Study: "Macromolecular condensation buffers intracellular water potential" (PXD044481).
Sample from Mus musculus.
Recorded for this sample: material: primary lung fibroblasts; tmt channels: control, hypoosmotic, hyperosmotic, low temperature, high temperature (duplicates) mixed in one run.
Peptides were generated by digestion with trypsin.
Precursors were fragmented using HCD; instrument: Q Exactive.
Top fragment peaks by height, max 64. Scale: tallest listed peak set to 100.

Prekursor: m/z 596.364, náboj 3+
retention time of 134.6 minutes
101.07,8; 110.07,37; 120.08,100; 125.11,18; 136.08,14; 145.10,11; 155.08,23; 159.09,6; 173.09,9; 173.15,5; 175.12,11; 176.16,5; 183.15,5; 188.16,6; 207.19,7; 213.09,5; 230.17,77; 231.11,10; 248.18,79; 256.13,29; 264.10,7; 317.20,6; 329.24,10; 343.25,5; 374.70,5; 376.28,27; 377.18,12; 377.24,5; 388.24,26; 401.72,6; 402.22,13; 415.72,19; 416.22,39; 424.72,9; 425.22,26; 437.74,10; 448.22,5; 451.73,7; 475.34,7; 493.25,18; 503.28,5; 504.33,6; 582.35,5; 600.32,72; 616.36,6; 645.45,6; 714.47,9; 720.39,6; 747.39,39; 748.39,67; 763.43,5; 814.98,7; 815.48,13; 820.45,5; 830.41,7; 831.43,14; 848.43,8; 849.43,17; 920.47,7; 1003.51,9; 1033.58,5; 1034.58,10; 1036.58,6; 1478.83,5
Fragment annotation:
376.28 y1 +K(tmt)
504.33 y2 +Q
714.47 y4 +PL
503.28 b2 +(tmt)-WS
616.36 b3 +L
763.43 b4 +F
820.45 b5 +G
101.07 imm. Q
120.08 imm. F
159.09 imm. W
230.17 cleaved tag
Proposed peptide: (tmt)-WSLFGPRPLQK(tmt) (0.99)
Modified residues: a TMT 6/10/11-plex tag on the N-terminus and a TMT 6/10/11-plex tag on K11
Theoretical neutral mass: 1786.0660 Da
Share of listed intensity explained: 24%
Backbone bonds with an ion: 7 of 10
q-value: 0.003
Measured neutral mass: 1786.070 Da